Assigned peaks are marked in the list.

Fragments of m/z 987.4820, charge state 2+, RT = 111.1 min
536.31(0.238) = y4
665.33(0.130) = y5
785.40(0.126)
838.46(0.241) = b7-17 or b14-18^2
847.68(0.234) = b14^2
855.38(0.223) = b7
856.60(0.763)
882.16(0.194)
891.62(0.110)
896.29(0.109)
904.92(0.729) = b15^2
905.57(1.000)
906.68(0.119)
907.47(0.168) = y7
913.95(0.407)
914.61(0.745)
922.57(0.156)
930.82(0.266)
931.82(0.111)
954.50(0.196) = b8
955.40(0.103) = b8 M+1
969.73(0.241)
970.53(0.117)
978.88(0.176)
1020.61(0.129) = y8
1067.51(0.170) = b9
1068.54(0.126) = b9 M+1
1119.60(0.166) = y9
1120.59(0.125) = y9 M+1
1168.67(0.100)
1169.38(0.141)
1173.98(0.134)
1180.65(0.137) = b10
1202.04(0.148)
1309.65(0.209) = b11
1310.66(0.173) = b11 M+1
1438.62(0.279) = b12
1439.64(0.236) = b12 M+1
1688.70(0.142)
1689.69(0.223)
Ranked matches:
- [Gln->pyro-Glu]-QSRENQEVILEEVRDF - secure
Formula: C84H132N24O31; Monoisotopic mass: 1972.9490 Da; Error: +0.2 ppm; Bonds covered: 8 of 15; Protein's organism: Homo sapiens; Neutral mass: 1972.949 Da; Residues the ladder does not order: Q1-E7, V13-R14

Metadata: Sample: Homo sapiens. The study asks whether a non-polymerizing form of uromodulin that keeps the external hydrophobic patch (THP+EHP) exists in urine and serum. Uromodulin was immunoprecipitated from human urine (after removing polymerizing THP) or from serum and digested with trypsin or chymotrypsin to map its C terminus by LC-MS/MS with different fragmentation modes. Recorded for this sample: method: Orbitrap Fusion Lumos, chymotrypsin digest, CID. The sample was digested using chymotrypsin. Precursors were fragmented using CID. Expect fragment mass errors of up to 0.5 m/z.